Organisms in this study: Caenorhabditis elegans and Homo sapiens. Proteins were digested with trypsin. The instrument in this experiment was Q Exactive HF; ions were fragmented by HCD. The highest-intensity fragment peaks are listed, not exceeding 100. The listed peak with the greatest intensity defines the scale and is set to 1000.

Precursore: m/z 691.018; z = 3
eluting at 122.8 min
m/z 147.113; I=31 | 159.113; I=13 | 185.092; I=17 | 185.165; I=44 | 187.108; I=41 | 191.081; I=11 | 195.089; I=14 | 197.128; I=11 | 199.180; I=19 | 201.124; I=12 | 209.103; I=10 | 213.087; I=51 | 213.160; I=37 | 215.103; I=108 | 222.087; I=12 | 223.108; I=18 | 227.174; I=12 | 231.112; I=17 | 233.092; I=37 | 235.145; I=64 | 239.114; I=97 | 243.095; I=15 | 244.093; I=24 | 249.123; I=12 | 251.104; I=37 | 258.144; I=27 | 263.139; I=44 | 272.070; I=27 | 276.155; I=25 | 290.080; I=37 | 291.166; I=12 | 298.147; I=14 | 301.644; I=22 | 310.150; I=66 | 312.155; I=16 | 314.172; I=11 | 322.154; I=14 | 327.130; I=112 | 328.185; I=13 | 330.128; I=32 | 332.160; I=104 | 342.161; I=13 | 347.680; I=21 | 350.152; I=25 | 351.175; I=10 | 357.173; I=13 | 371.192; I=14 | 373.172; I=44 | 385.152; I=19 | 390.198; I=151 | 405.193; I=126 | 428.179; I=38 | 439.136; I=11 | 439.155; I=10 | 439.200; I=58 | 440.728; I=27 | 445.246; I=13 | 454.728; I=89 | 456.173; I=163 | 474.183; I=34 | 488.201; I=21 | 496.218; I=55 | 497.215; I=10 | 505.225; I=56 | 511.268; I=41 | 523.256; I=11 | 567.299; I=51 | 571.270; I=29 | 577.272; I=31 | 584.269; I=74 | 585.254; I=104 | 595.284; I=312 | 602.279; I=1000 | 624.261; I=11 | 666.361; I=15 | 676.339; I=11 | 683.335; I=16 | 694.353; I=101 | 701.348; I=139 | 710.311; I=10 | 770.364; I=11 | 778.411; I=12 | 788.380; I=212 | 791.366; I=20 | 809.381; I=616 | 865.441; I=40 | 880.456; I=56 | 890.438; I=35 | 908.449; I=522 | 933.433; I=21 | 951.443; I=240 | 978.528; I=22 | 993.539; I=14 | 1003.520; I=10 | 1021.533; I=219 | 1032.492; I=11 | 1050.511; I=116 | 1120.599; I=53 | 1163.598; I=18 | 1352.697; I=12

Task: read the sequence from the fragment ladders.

The precursor m/z of 691.018 at charge 3+ translates to a neutral mass of 2070.032 Da.

The y ions, taken from the C-terminus, build up from water plus a proton (19.018):
y1 147.113: +128.095 = K
y2 276.155: +129.042 = E
y3 390.198: +114.043 = N
y4 505.225: +115.027 = D
y5 602.279: +97.054 = P
y6 701.348: +99.069 = V
y7 788.380: +87.032 = S
y8 951.443: +163.063 = Y
y9 1050.511: +99.068 = V
y10 1163.598: +113.087 = L/I
The gap from the last y ion to the whole peptide (MH+) is 907.44, which corresponds to a gap that this step does not resolve

The b series is read from the N-terminus and starts from a proton (1.007):
b2 239.114: +238.107 = a gap that fits H + T (order open)
b3 310.150: +71.036 = A
b 496.218: +186.068 = a gap that fits W, or A + D, or E + G (order open)
b 595.284: +99.066 = V
b 694.353: +99.069 = V
b 809.381: +115.028 = D
b 908.449: +99.068 = V
b 1021.533: +113.084 = L/I
b 1120.599: +99.066 = V

From these steps alone: {238.107}A{186.068}VVDVLVYSVPDNEK. L is written for L/I.

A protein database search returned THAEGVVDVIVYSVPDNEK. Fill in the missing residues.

- TH: calculated 238.107, observed 238.107
- EG: calculated 186.064, observed 186.068
Its calculated mass is 2070.027 Da, and the precursor gives 2070.032.

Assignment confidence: 99%
What each peak is:
m/z 147.11: y1
m/z 276.16: y2
m/z 390.20: y3
m/z 505.23: y4
m/z 602.28: y5
m/z 301.64: y5²⁺
m/z 701.35: y6
m/z 351.18: y6²⁺
m/z 788.38: y7
m/z 951.44: y8
m/z 1050.51: y9
m/z 1163.60: y10
m/z 239.11: b2
m/z 310.15: b3
m/z 496.22: b5
m/z 595.28: b6
m/z 298.15: b6²⁺
m/z 694.35: b7
m/z 347.68: b7²⁺
m/z 809.38: b8
m/z 405.19: b8²⁺
m/z 908.45: b9
m/z 454.73: b9²⁺
m/z 1021.53: b10
m/z 511.27: b10²⁺
m/z 1120.60: b11
m/z 258.14: y2-H2O
m/z 373.17: y3-NH3
m/z 488.20: y4-NH3
m/z 584.27: y5-H2O
m/z 585.25: y5-NH3
m/z 683.34: y6-H2O
m/z 770.36: y7-H2O
m/z 933.43: y8-H2O
m/z 1032.49: y9-H2O
m/z 577.27: b6-H2O
m/z 676.34: b7-H2O
m/z 791.37: b8-H2O
m/z 890.44: b9-H2O
m/z 1003.52: b10-H2O
m/z 1352.70: b13-H2O
m/z 666.36: a7
m/z 880.46: a9
m/z 993.54: a10
m/z 159.11: int. SV-CO
m/z 185.09: int. PD-CO
m/z 185.17: int. VI-CO
m/z 187.11: int. SV
m/z 197.13: int. VP
m/z 209.10: int. HA
m/z 213.09: int. PD
m/z 213.16: int. VI
m/z 215.10: int. VD
m/z 223.11: int. YS-CO
m/z 233.09: int. YS-H2O
m/z 235.15: int. VY-CO
m/z 244.09: int. NE
m/z 251.10: int. YS
m/z 263.14: int. VY
m/z 312.16: int. VPD
m/z 314.17: int. VVD
m/z 327.13: int. PDN
m/z 328.19: int. DVI
m/z 371.19: int. GVVD
m/z 456.17: int. PDNE